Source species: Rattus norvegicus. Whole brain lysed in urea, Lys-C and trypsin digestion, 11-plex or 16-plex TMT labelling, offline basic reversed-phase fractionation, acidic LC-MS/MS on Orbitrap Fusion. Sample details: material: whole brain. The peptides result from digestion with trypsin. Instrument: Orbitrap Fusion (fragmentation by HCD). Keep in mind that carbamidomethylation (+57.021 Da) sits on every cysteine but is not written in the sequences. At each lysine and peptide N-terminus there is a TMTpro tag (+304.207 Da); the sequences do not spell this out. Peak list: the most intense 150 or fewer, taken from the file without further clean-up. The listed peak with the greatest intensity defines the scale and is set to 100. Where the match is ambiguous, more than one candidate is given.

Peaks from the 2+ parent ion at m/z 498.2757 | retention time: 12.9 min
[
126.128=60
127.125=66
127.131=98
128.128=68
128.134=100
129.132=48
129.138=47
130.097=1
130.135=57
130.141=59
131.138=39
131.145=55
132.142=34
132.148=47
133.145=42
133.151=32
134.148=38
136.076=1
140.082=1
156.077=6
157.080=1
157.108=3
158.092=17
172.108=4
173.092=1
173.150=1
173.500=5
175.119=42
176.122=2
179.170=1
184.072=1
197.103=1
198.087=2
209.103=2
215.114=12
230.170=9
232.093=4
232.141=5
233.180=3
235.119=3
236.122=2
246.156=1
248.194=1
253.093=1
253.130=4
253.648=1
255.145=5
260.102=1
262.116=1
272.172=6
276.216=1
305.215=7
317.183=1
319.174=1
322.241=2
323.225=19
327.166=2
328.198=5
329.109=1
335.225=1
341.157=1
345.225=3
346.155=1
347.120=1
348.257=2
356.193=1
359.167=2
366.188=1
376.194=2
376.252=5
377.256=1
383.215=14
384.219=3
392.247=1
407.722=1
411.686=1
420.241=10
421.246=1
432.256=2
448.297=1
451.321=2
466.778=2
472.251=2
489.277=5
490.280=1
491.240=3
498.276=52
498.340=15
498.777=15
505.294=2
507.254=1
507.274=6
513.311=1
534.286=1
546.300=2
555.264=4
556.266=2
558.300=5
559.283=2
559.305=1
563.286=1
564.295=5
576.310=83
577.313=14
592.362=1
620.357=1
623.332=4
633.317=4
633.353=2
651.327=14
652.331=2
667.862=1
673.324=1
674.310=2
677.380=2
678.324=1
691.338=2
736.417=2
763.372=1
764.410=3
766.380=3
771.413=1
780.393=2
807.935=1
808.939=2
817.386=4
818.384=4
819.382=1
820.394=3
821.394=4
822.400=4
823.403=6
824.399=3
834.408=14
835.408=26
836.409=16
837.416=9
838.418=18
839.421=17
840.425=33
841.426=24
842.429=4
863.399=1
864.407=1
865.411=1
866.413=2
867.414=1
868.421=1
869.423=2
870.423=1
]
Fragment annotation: 175.119 = y1 +R | 232.141 = y2 +G | 345.225 = y3 +L | 432.256 = y4 +S | 489.277 = y5 +G | 576.310 = y6 +S | 420.241 = b1 +D | 507.274 = b2 +S | 564.295 = b3 +G | 651.327 = b4 +S | 764.410 = b5 +L | 157.108 = y1-H2O | 158.092 = y1-NH3 | 215.114 = y2-NH3 | 328.198 = y3-NH3 | 472.251 = y5-NH3 | 558.300 = y6-H2O | 559.283 = y6-NH3 | 633.317 = b4-H2O | 392.247 = a1 | 623.332 = a4 | 736.417 = a5 | 498.276 = precursor++ | 232.093 = internal-SGS | 305.215 = cleaved tag | 126.128 = reporter ion | 127.125 = reporter ion | 127.131 = reporter ion | 128.128 = reporter ion | 128.134 = reporter ion | 129.132 = reporter ion | 129.138 = reporter ion | 130.135 = reporter ion | 130.141 = reporter ion | 131.138 = reporter ion | 131.145 = reporter ion | 132.142 = reporter ion | 132.148 = reporter ion | 133.145 = reporter ion | 133.151 = reporter ion | 134.148 = reporter ion | 176.122 = y1 M+1 | 421.246 = b1 M+1 | 490.280 = y5 M+1 | 498.777 = precursor++ M+1 | 559.305 = y6-H2O M+1 | 577.313 = y6 M+1 | 652.331 = b4 M+1
First choice: DSGSLGR [confident]
PTMs: only the fixed ones; Monoisotopic mass: 994.5368 Da; Mass error: +0.0 ppm; Matched intensity: 76%; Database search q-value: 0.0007; From protein: AP-3 complex subunit mu-2 (Ap3m2, P53678); Location: 284-290; Neutral mass: 994.537 Da